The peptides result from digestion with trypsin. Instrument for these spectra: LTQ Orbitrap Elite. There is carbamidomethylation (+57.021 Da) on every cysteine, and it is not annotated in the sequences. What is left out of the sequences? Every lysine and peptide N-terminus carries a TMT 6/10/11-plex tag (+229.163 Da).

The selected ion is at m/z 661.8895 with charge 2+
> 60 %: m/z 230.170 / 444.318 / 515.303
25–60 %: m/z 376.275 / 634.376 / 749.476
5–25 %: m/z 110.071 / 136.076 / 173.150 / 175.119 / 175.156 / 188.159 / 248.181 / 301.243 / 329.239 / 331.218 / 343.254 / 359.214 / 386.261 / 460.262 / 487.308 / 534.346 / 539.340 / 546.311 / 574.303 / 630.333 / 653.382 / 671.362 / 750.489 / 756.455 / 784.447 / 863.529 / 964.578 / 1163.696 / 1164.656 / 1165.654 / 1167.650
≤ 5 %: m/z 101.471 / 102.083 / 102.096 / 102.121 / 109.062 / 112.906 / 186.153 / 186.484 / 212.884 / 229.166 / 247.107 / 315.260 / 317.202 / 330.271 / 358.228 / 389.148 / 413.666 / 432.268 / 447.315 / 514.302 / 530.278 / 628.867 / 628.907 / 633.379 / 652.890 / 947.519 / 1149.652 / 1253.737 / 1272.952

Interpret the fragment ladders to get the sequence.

The uncharged mass of the precursor at m/z 661.8895 (2+) is 1321.764 Da.

y ladder as read from the C-terminus, with water plus a proton (19.018) as the base:
y1 376.275: +357.257 = K(+229.16)
y2 539.340: +163.065 = Y
y4 749.476: +210.136 = maybe L/I + P; order not shown
y5 863.529: +114.053 = N
y6 964.578: +101.049 = T
Mass difference, last y ion to MH+: 358.19 = E with the terminal +229.16

b series, reading in from the N-terminus, initial value a proton (1.007):
b1 359.214: +358.207 = E with the terminal +229.16
b2 460.262: +101.048 = T
b3 574.303: +114.041 = N
b4 671.362: +97.059 = P
b5 784.447: +113.085 = L/I
b6 947.519: +163.072 = Y
Between the last b ion and the whole peptide (MH+ - H2O): 357.24 = K(+229.16)

matched_peptide = ETNPLYK; calculated_mass = 1321.765 Da. These steps cannot tell L from I.

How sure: 0.99
Ions assigned:
  230.170 whole tag
  376.275 y1
  749.476 y4
  574.303 b3
  359.214 b1
  539.340 y2
  331.218 a1
  784.447 b5
  964.578 y6
  653.382 precursor-NH3++
  546.311 a3
  863.529 y5
  460.262 b2
  756.455 a5
  136.076 immonium Y
  671.362 b4
  947.519 b6
  652.890 precursor-H2O++
  432.268 y5++